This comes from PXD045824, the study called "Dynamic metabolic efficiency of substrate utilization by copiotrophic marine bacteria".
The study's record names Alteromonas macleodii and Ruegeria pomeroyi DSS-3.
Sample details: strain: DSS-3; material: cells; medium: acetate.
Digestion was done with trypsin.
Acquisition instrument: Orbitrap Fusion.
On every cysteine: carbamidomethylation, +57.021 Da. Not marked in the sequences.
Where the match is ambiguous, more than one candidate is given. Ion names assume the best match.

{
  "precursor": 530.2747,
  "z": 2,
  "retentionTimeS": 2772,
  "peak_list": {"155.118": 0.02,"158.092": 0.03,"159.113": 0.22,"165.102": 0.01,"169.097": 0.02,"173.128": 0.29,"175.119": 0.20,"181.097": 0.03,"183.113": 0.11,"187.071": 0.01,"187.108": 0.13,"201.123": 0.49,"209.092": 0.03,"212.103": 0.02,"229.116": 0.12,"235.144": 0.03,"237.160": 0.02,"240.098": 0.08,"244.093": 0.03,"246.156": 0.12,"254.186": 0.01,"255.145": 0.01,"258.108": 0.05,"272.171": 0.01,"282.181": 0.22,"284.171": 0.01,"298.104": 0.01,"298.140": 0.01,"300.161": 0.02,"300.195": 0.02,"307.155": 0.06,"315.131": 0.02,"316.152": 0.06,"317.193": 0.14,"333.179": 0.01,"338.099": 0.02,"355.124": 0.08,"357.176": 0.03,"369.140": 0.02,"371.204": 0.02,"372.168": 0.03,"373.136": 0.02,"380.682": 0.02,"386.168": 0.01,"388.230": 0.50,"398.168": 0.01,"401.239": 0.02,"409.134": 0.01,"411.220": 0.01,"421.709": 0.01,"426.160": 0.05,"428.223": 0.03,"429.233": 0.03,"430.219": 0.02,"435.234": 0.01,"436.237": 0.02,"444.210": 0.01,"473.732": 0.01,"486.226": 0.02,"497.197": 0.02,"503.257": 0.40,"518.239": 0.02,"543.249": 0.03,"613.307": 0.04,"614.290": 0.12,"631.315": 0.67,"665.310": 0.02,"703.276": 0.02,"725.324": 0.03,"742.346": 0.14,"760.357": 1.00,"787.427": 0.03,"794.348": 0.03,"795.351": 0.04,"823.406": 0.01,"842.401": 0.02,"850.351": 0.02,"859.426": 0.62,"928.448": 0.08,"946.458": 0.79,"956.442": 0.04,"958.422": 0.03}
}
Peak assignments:
175.119  y1 +R
246.156  y2 +A
317.193  y3 +A
388.230  y4 +A
503.257  y5 +D
631.315  y6 +Q
760.357  y7 +E
380.682  y7++
859.426  y8 +V
430.219  y8++
946.458  y9 +S
473.732  y9++
201.123  b2 +IS
429.233  b4 +VE
158.092  y1-NH3
371.204  y4-NH3
486.226  y5-NH3
613.307  y6-H2O
614.290  y6-NH3
307.155  y6-H2O++
742.346  y7-H2O
372.168  y7-NH3++
842.401  y8-NH3
928.448  y9-H2O
183.113  b2-H2O
282.181  b3-H2O
411.220  b4-H2O
173.128  a2
401.239  a4
159.113  int. SV-CO
169.097  int. SV-H2O
187.071  int. DA
187.108  int. SV
229.116  int. VE
240.098  int. EQ-H2O
244.093  int. QD
258.108  int. EQ
298.140  int. SVE-H2O
315.131  int. QDA
316.152  int. SVE
355.124  int. EQD-H2O
357.176  int. VEQ
373.136  int. EQD
386.168  int. QDAA
444.210  int. SVEQ
Best match: ISVEQDAAAR
Match probability: 0.99
Modifications: none | Molecular formula: C43H74N14O17 | Bond coverage: 9 of 9 | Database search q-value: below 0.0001 | Protein: Uncharacterized protein (SPO3325, Q5LN87) | Position in protein: 189-198 | Protein's organism: Ruegeria pomeroyi | Measured neutral mass: 1058.535 Da